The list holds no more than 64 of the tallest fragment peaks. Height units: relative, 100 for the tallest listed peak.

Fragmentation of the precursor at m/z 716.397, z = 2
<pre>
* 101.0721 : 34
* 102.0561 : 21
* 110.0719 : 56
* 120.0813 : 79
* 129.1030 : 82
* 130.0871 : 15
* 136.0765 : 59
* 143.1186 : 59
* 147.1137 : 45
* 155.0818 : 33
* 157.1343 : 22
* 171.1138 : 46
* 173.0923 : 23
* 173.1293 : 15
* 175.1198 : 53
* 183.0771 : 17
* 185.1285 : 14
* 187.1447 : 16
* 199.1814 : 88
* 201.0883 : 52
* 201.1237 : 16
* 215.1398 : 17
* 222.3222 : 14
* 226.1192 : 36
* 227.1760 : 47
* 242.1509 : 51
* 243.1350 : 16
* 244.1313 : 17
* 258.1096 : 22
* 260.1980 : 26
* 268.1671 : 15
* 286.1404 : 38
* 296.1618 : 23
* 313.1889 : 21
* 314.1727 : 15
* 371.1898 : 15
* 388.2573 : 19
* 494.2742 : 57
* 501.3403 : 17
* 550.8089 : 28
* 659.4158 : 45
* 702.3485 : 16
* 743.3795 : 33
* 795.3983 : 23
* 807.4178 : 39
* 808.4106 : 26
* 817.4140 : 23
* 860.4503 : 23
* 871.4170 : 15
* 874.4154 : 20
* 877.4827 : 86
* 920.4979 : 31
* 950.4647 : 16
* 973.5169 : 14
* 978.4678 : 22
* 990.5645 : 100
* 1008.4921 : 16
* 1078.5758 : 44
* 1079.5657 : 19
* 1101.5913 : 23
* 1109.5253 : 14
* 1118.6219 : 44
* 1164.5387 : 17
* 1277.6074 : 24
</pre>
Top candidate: EALQLW[+31.9898]SALQLK (very likely, 90%)
Theoretical neutral mass: 1430.7769 Da; Source protein: Ketosamine-3-kinase (FN3KRP, Q9HA64); Order not fixed by the main ion series: E1-A2, S7-A8
Assignments:
- 101.0721: immonium Q
- 102.0561: a_1
- 129.1030: y_1-H2O
- 130.0871: y_1-NH3
- 147.1137: y_1
- 173.0923: a_2
- 183.0771: b_2-H2O
- 201.0883: b_2
- 260.1980: y_2
- 296.1618: b_3-H2O
- 313.1889: int ALQ
- 314.1727: b_3
- 388.2573: y_3
- 501.3403: y_4
- 550.8089: y_9-H2O++
- 659.4158: y_6
- 860.4503: y_7-NH3
- 877.4827: y_7
- 990.5645: y_8
- 1101.5913: y_9-NH3
- 1118.6219: y_9

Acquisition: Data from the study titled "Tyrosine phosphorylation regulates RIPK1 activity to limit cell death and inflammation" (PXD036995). Species of origin: Homo sapiens. Conditions of this sample: strain: HEK293T; material: cells; genotype: overexpression of Flag-tagged human RIPK1; treatment: anti-Flag pull-down of Flag-RIPK1; extract: anti-Flag immunoprecipitate, in-gel tryptic digest. The peptides come from proteins digested with trypsin. Instrument = Orbitrap Fusion; fragmentation = HCD.